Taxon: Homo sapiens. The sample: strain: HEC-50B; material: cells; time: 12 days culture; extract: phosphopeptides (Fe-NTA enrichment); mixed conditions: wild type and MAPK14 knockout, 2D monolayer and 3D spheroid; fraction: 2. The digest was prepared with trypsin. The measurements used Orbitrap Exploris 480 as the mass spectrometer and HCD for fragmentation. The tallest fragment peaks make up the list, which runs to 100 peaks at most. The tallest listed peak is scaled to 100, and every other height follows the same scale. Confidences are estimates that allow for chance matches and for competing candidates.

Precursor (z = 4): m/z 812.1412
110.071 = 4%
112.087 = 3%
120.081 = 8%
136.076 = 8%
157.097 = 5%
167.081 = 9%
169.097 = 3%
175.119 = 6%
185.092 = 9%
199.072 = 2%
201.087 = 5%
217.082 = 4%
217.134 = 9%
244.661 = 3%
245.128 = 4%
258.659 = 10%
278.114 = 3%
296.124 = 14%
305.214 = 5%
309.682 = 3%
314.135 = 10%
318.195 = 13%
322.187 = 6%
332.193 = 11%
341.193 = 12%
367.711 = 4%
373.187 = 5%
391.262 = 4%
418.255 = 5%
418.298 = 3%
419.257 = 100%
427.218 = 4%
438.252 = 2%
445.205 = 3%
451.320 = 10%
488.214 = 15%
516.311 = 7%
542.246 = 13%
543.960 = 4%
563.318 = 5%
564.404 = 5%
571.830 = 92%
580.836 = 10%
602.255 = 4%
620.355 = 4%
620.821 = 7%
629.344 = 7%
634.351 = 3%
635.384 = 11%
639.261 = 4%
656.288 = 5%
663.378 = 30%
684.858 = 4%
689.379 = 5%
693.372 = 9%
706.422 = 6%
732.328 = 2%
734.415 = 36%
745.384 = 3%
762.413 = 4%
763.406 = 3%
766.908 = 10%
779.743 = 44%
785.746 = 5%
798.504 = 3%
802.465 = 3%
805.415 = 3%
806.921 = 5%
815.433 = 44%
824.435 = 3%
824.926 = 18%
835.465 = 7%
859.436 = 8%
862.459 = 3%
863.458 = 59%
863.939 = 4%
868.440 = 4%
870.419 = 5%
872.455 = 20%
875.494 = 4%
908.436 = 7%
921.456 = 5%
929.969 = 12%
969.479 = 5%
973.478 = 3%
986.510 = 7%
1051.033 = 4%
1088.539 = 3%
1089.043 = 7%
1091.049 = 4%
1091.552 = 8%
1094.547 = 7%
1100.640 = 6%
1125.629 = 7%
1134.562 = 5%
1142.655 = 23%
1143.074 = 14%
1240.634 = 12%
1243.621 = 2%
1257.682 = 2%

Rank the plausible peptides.
(+304.21)-NPFAEPSELDNPFQDPAVIQHRPS(+79.97)R, highly likely, 90%

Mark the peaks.
110.071 imm. H, 112.087 imm. R-NH3, 120.081 imm. F, 157.097 int. PS-CO, 167.081 int. PS-H2O, 169.097 int. PA, 175.119 y1, 185.092 int. PS, 199.072 int. SE-H2O, 201.087 int. AE, 217.082 int. SE, 217.134 int. PF-CO, 245.128 int. PF, 296.124 int. EPS-H2O, 305.214 intact tag, 314.135 int. EPS, 341.193 y3-H3PO4, 373.187 int. PFQ, 391.262 a1, 419.257 b1, 427.218 int. PSEL, 438.252 y7-H3PO4++, 445.205 int. PFAE, 488.214 int. PFQD, 516.311 b2, 542.246 int. PSELD, 571.830 y10-H3PO4++, 620.821 y10++, 629.344 y11-H3PO4++, 634.351 y5-H3PO4, 635.384 a3, 656.288 int. PSELDN, 663.378 b3, 693.372 y12-H3PO4++, 706.422 a4, 732.328 y5, 734.415 b4, 762.413 y6-H3PO4, 766.908 y13-H3PO4++, 815.433 y14-H3PO4++, 835.465 a5, 863.458 b5, 872.455 y15-H3PO4++, 875.494 y7-H3PO4, 929.969 y16-H3PO4++, 973.478 y7, 986.510 y17-H3PO4++, 1051.033 y18-H3PO4++, 1094.547 y19-H3PO4++, 1142.655 y10-H3PO4, 1143.074 y20-H3PO4++, 1240.634 y10, 1257.682 y11-H3PO4

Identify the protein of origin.
Secretory carrier-associated membrane protein 3 (SCAMP3, O14828), residues 9 to 33.